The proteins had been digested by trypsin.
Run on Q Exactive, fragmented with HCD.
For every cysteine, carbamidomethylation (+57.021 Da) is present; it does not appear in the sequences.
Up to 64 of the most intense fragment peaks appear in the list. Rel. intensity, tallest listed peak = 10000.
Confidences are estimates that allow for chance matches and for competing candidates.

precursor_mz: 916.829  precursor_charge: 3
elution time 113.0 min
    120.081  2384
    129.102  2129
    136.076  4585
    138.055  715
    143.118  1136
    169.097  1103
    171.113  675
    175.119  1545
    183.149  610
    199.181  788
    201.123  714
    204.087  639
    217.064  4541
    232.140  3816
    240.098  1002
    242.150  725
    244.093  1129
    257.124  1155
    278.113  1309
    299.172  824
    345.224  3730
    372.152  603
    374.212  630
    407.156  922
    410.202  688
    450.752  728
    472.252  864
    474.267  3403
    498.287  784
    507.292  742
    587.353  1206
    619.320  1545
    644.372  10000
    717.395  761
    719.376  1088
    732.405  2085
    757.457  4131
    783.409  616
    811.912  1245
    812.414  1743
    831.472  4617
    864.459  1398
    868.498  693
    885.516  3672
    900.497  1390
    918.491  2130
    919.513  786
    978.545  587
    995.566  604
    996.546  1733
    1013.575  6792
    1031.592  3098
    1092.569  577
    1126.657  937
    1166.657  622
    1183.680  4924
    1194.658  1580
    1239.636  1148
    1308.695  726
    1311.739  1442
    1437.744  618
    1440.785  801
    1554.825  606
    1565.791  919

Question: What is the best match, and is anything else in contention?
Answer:
1) KGSQAFLVSIYNEQGIQQIGLELGR [99%]

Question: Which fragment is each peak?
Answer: {"imm F": 120.081, "imm Y": 136.076, "internal GI-CO": 143.118, "b2-NH3": 169.097, "internal GI": 171.113, "y1": 175.119, "internal SI": 201.123, "y2": 232.140, "internal IQ": 242.150, "internal NE": 244.093, "internal QQ": 257.124, "internal YN": 278.113, "internal QGI": 299.172, "y3": 345.224, "internal NEQ": 372.152, "internal YNE": 407.156, "b9-H2O^2": 450.752, "b5": 472.252, "y4": 474.267, "y9-H2O^2": 498.287, "y9^2": 507.292, "y5": 587.353, "b6": 619.320, "y6": 644.372, "b13^2": 719.376, "b7": 732.405, "y7": 757.457, "b14^2": 783.409, "b15^2": 811.912, "b15^2 M+1": 812.414, "b8": 831.472, "y8-NH3": 868.498, "y8": 885.516, "b9-H2O": 900.497, "y9-H2O": 995.566, "y9-NH3": 996.546, "y9": 1013.575, "b10": 1031.592, "y10": 1126.657, "y11-NH3": 1166.657, "y11": 1183.680, "b11": 1194.658, "b12": 1308.695, "y12": 1311.739, "b13": 1437.744, "y13": 1440.785, "y14": 1554.825, "b14": 1565.791}

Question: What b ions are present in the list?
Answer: b5, b6, b7, b8, b10, b11, b12, b13, b14 and b15.

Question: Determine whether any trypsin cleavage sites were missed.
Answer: 1, namely after K1.

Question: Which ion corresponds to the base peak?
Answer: That peak, m/z 644.372, is y6: the last 6 residues (GLELGR), charge 1+.

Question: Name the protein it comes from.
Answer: Collagen alpha-1(V) chain (COL5A1, P20908), residues 110 to 134.